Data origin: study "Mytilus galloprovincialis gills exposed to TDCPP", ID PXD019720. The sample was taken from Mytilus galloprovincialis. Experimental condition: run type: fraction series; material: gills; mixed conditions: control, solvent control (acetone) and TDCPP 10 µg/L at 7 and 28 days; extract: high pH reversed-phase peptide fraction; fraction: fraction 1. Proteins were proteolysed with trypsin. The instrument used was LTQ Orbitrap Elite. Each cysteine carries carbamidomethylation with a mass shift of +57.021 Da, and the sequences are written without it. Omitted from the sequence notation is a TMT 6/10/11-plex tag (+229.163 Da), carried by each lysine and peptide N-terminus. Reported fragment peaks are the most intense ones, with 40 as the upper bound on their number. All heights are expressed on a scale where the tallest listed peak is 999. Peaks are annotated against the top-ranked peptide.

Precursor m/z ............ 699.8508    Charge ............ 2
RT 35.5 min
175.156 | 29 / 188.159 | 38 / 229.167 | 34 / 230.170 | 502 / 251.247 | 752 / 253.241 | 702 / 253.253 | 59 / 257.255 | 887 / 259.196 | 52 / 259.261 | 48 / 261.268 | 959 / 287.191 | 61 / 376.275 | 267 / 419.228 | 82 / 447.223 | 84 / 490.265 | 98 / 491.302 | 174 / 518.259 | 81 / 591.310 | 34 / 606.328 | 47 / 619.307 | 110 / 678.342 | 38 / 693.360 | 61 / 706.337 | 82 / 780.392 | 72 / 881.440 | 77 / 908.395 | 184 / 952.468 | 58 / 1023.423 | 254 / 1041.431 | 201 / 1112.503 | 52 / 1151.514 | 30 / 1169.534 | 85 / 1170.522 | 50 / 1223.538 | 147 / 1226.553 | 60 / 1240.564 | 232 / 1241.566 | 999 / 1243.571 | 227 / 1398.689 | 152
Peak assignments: 376.275 is y(1); 491.302 is y(2); 606.328 is y(3); 693.360 is y(4); 780.392 is y(5); 881.440 is y(6); 952.468 is y(7); 1112.503 is y(8); 287.191 is b(1); 447.223 is b(2); 518.259 is b(3); 619.307 is b(4); 706.337 is b(5); 908.395 is b(7); 1023.423 is b(8); 259.196 is a(1); 419.228 is a(2); 490.265 is a(3); 591.310 is a(4); 678.342 is a(5); 1398.689 is precursor; 230.170 is whole tag
Shortlist:
- GCATSSDDK - secure, 99%
Molecular formula: C50[13C]8H97N13[15N]2O22S; Calculated mass: 1397.6862 Da; Mass error: +0.6 ppm; Explained intensity: 32%; Backbone bonds with an ion: 8 of 8; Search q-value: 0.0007; From protein: Guanine nucleotide-binding protein G(i) subunit alpha (MGAL_10B063956, A0A8B6F3L5); Observed mass: 1397.687 Da; Order not shown by the fragments: none